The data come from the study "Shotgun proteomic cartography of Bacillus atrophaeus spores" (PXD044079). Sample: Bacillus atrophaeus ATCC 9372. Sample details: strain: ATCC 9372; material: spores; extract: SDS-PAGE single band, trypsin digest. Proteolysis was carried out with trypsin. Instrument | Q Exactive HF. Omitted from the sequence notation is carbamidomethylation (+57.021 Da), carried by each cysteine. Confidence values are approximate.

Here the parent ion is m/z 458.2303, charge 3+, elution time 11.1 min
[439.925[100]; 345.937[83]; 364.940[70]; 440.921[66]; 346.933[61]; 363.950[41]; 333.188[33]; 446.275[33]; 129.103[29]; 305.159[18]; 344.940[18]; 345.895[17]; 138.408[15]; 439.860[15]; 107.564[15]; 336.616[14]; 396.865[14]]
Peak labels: 333.188 y3 +GTR, 446.275 y4 +L, 305.159 b6 2+
Match: NKAHASSCALGTR - probable
Modified residues: only the fixed ones
Elemental formula: C54H93N21O19S
Cleavages seen: 3 of 12
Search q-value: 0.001
Taxon: Bacillus atrophaeus
Order taken from the database: N1-S6, S7-A9, G11-R13